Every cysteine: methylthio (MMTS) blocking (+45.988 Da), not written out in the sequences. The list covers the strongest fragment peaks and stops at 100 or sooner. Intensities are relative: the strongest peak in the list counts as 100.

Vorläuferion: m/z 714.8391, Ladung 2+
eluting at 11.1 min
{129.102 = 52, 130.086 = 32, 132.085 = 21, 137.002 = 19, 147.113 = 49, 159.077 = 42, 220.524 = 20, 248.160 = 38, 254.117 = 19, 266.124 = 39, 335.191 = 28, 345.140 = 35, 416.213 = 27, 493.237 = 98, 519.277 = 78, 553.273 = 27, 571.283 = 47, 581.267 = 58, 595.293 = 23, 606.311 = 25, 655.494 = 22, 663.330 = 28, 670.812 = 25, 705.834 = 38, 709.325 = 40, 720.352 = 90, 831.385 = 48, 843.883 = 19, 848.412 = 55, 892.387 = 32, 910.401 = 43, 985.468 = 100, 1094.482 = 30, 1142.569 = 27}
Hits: {"ASEGVHQGGSPSSTK": 0.99}
Molecular formula: C57H93N19O24; Precursor mass error: -0.3 ppm; Matched intensity: 86%; Backbone bonds with an ion: 12 of 14; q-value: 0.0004; Protein: Ubiquitin-like domain-containing protein (AXG93_285s1340, A0A176VS16); Residues: 81-95; Species: Marchantia polymorpha; Cleavage: one end was not made by the enzyme
Ions assigned:
ion	m/z
y1-H2O	129.102
y1-NH3	130.086
y1	147.113
b2	159.077
y2	248.160
internal-HQ	266.124
y3	335.191
b4	345.140
y10++	493.237
y5	519.277
a6	553.273
y12++	571.283
b6	581.267
y6	606.311
y7	663.330
y14-NH3++	670.812
prec-H2O++	705.834
b7	709.325
y8	720.352
y9-NH3	831.385
y9	848.412
b10-H2O	892.387
b10	910.401
y10	985.468
b12	1094.482

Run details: The sample material stems from Marchantia polymorpha. Protease used: trypsin. The instrument in this experiment was Orbitrap Exploris 480; ions were fragmented by HCD.